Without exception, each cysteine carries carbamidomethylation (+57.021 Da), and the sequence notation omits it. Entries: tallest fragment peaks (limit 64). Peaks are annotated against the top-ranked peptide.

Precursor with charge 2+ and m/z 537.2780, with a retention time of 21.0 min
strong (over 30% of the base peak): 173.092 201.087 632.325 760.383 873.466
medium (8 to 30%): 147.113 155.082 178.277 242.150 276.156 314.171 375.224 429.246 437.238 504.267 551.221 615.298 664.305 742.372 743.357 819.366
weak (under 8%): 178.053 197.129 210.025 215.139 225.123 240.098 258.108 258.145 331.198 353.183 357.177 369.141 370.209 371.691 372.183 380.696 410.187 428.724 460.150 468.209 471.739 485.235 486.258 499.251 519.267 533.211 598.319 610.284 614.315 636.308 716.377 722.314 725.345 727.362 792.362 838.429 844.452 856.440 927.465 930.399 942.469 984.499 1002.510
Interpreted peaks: 147.113 is y1, 276.156 is y2, 375.224 is y3, 504.267 is y4, 632.325 is y5, 760.383 is y6, 380.696 is y6²⁺, 873.466 is y7, 437.238 is y7²⁺, 1002.510 is y8, 201.087 is b2, 314.171 is b3, 258.145 is y2-H2O, 486.258 is y4-H2O, 614.315 is y5-H2O, 615.298 is y5-NH3, 742.372 is y6-H2O, 743.357 is y6-NH3, 371.691 is y6-H2O²⁺, 372.183 is y6-NH3²⁺, 856.440 is y7-NH3, 428.724 is y7-NH3²⁺, 984.499 is y8-H2O, 173.092 is a2, 240.098 is internal QE-H2O, 242.150 is internal LQ, 258.108 is internal QE, 357.177 is internal QEV, 370.209 is internal LQQ, 485.235 is internal QQEV, 499.251 is internal ELQQ
ID: AELQQEVEK [near certain, 99%]
Explained intensity: 73% | Bond coverage: 8 of 8 | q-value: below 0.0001 | Neutral mass: 1072.541 Da | Order taken from the database: none
Probable co-eluting peptide: HGPDSGLQPSCDVNK (3+, m/z 537.58): 551.221 is b6, 664.305 is b7, 722.314 is y6, 792.362 is b8, 819.366 is y7

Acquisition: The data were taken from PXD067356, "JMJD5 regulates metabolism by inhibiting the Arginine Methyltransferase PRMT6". The study's record names Homo sapiens and Mus musculus. Experimental condition: genotype: JMJD5 wild type. Enzymatic digestion was performed using trypsin. MS/MS on Orbitrap Fusion Lumos, fragmentation by HCD.